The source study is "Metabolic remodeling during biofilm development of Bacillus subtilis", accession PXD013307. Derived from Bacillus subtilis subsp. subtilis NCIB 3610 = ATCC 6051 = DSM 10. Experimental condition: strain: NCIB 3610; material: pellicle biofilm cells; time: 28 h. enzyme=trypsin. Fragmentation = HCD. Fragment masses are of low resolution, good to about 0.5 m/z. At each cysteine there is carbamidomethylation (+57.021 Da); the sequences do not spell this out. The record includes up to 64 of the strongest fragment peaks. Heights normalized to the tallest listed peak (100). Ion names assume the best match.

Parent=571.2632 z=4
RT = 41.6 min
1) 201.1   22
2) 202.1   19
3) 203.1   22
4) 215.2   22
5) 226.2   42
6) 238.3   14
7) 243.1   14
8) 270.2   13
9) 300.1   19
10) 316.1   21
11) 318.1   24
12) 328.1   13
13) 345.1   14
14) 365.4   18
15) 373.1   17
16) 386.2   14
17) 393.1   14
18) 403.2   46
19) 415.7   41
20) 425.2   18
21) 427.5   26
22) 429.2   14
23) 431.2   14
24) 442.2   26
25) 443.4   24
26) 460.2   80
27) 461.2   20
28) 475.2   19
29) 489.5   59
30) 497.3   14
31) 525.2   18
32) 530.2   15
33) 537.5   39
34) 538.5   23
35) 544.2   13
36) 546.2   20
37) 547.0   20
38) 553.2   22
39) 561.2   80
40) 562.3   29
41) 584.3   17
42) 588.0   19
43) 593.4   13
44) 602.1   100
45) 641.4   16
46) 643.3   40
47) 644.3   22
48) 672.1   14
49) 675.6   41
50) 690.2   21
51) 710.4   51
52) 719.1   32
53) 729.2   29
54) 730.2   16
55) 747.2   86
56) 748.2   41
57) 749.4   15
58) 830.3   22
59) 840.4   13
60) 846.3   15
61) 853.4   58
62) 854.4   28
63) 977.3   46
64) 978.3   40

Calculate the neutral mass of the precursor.
The expression (m/z − 1.00728) × 4 evaluates to 2281.024 Da.

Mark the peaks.
602.1 -> b9++, 747.2 -> y7+, 460.2 -> y4+, 561.2 -> y5+, 489.5 -> b7++, 977.3 -> b7+, 403.2 -> y3+, 415.7 -> b6++, 675.6 -> b10++, 748.2 -> y7+ isotope, 719.1 -> b11++, 562.3 -> y5+ isotope, 729.2 -> y7-H2O+, 442.2 -> y4-H2O+, 553.2 -> b4+, 830.3 -> b6+, 690.2 -> y6+, 461.2 -> y4+ isotope, 730.2 -> y7-H2O+ isotope, 846.3 -> y8+, 544.2 -> y5-NH3+

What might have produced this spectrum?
{"FMHHYNFPQFSVGETGPMR": "high"}

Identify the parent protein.
Polyribonucleotide nucleotidyltransferase (pnp, P50849), residues 377 to 395.

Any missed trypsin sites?
There are none.

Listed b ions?
b4, b6, b7, b9, b10 and b11.

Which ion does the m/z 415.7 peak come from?
The m/z 415.7 peak is b6++, meaning the first 6 residues (FMHHYN), charge 2+.